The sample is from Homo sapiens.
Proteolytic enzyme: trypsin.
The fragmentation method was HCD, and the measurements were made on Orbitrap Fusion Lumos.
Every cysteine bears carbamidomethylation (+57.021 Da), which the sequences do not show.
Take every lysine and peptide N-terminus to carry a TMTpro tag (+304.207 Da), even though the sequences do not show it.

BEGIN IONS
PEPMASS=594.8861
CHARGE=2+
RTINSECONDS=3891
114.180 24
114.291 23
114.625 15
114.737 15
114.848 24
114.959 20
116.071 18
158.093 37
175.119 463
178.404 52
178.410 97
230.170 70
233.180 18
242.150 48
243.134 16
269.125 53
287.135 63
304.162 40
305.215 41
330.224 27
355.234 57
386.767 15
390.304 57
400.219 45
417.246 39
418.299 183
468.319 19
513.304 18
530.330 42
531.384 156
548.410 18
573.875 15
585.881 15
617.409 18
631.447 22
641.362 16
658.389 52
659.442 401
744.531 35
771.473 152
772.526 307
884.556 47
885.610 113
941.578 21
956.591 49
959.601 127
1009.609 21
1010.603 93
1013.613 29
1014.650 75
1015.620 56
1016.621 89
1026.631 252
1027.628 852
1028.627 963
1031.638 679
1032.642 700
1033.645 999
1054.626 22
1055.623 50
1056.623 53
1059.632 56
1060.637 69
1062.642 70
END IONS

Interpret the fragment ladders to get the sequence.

The precursor sits at m/z 594.8861 with charge 2+, so the neutral mass is 1187.758 Da.

y series | from C-terminus | start H2O + H+ (19.018):
y1 175.119: +156.101 = R
y2 304.162: +129.043 = E
y3 417.246: +113.084 = L/I
y4 530.330: +113.084 = L/I
y5 658.389: +128.059 = Q
y6 771.473: +113.084 = L/I
From the final y ion to the full peptide (MH+): 417.29 = L/I with the terminal +304.21

Take a proton (1.007) as the start and read the b series from the N-terminus:
b1 418.299: +417.292 = L/I with the terminal +304.21
b2 531.384: +113.085 = L/I
b3 659.442: +128.058 = Q
b4 772.526: +113.084 = L/I
b5 885.610: +113.084 = L/I
b6 1014.650: +129.040 = E
The last b ion falls 156.10 short of MH+ minus water, which corresponds to R

The matched peptide reads LLQIIER and has a calculated mass of 1187.756 Da. The masses do not tell L from I, so that choice is not read from the ladders.

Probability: 0.99
Marked peaks:
158.093: y1-NH3
175.119: y1
287.135: y2-NH3
304.162: y2
305.215: tag ion
355.234: internal LQI
390.304: a1
400.219: y3-NH3
417.246: y3
418.299: b1
468.319: internal LQII
513.304: y4-NH3
530.330: y4
531.384: b2
585.881: parent-H2O^2
631.447: a3
641.362: y5-NH3
658.389: y5
659.442: b3
744.531: a4
771.473: y6
772.526: b4
885.610: b5
1014.650: b6